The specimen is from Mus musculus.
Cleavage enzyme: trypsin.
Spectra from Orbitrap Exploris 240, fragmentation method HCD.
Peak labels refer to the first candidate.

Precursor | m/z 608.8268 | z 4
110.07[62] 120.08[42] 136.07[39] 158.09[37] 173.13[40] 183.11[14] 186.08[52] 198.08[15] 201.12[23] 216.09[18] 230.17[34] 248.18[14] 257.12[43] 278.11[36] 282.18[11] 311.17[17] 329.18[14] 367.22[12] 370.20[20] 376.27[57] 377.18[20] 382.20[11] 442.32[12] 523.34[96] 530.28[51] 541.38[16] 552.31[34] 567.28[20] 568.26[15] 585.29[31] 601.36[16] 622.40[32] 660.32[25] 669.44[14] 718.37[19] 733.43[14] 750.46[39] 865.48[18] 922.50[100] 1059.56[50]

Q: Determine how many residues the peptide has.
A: It contains 20 residues.

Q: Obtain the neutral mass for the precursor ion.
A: Mass (neutral) 2431.278 Da, computed as (m/z − 1.00728) × 4.

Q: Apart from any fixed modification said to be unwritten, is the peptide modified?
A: Yes. Modification list: a TMT 6/10/11-plex tag on K20.

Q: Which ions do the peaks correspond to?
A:
  376.27 y1 +K[+229.1629]
  523.34 y2 +F
  622.40 y3 +V
  750.46 y4 +Q
  865.48 y5 +D
  922.50 y6 +G
  1059.56 y7 +H
  530.28 y7 2+
  718.37 y10 2+ +YNV
  186.08 b2 +NA
  257.12 b3 +A
  370.20 b4 +L
  585.29 b6 +NT
  733.43 y4-NH3
  367.22 y4-NH3 2+
  567.28 b6-H2O
  568.26 b6-NH3
  158.09 a2
  173.13 int(VT-CO)
  183.11 int(VT-H2O)
  198.08 int(NT-H2O)
  201.12 int(VT)
  216.09 int(NT)
  278.11 int(YN)
  311.17 int(LNT-H2O)
  329.18 int(LNT)
  377.18 int(VYN)
  110.07 imm H
  120.08 imm F
  136.07 imm Y
  230.17 whole tag

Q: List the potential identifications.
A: NAALNTIVTVYNVHGDQVFK[+229.1629], high

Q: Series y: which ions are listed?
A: y1, y2, y3, y4, y5, y6, y7 and y10.

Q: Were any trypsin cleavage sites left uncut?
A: It has none.

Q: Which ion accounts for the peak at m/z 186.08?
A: The annotation at m/z 186.08 is b2, which stands for the first 2 residues (NA), charge 1+.